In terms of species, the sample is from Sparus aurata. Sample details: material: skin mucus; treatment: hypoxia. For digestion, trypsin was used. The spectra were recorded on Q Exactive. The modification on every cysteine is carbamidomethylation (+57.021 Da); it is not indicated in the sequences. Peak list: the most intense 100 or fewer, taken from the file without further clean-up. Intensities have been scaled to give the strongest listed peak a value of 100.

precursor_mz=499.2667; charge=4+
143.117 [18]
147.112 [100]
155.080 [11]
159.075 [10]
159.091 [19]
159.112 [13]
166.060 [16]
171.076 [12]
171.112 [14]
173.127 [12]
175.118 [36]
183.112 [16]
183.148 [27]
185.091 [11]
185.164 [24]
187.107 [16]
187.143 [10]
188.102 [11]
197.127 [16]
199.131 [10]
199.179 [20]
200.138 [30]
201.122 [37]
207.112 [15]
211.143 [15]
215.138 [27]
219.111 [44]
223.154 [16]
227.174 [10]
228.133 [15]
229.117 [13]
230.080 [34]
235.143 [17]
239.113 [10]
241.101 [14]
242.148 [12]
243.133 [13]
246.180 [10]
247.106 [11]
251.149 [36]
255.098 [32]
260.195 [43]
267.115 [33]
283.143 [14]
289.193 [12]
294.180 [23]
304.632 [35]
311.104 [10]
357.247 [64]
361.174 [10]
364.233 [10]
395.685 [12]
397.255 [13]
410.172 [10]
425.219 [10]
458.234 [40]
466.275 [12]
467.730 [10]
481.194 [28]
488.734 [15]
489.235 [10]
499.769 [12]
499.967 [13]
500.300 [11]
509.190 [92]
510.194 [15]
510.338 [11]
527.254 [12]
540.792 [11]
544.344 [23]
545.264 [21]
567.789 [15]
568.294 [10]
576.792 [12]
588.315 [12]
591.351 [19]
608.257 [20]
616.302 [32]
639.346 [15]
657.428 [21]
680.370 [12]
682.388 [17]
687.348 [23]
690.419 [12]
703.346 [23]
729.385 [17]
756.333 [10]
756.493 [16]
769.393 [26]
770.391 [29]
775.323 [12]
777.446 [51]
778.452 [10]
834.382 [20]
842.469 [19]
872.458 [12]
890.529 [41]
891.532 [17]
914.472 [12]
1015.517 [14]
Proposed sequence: RVSDSAIIHTTMGDIHIK
Confidence: 99%
Not ruled out: none
Molecular formula: C85H144N26O27S; Share of listed intensity explained: 21%; Bonds covered: 12 of 17; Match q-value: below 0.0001; Protein: peptidylprolyl isomerase (PPWD1, A0A671WNU3); Position in protein: 491-508; Taxon: Sparus aurata; Measured neutral mass: 1993.038 Da; Residues the ladder does not order: R1-D4, T11-M12, G13-D14
Assignments: 147.112 (y1+ +K), 260.195 (y2+ +I), 397.255 (y3+ +H), 199.131 (y3++), 510.338 (y4+ +I), 682.388 (y6+ +GD), 228.133 (y6+++), 914.472 (y8+ +TM), 1015.517 (y9+ +T), 576.792 (y10++ +H), 458.234 (b4+), 545.264 (b5+ +S), 616.302 (b6+ +A), 729.385 (b7+ +I), 842.469 (b8+ +I), 540.792 (b10++ +HT), 567.789 (y10-H2O++), 527.254 (b5-H2O+), 364.233 (internal IIH), 568.294 (y10-H2O++ isotope)